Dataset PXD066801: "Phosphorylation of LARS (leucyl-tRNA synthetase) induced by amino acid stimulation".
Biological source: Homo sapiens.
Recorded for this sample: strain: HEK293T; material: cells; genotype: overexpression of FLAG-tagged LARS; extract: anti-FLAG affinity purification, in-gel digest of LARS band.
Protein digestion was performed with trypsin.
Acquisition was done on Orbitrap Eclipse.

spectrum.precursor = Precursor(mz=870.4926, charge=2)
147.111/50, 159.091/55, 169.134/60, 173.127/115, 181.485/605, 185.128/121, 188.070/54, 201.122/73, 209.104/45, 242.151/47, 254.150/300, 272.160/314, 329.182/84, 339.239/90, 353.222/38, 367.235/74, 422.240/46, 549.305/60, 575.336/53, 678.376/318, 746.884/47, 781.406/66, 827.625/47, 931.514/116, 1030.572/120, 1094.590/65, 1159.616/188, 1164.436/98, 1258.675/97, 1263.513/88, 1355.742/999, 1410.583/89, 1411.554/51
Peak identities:
mz,ion
147.111,y1 +K
575.336,y5
931.514,y8 +QEV
1030.572,y9 +V
1159.616,y10 +E
1258.675,y11 +V
1355.742,y12 +P
678.376,y12²⁺
185.128,b2 +IA
272.160,b3 +S
254.150,b3-H2O
367.235,b4-H2O
173.127,SL-CO internal
201.122,SL internal
Putative peptide: IASLPVEVQEVSLLDK [0.99]
Modified residues: none | Molecular formula: C78H134N18O26 | Share of listed intensity explained: 63% | Protein's organism: Homo sapiens | Neutral mass: 1738.971 Da | Order taken from the database: I1-A2, Q9-V11, S12-D15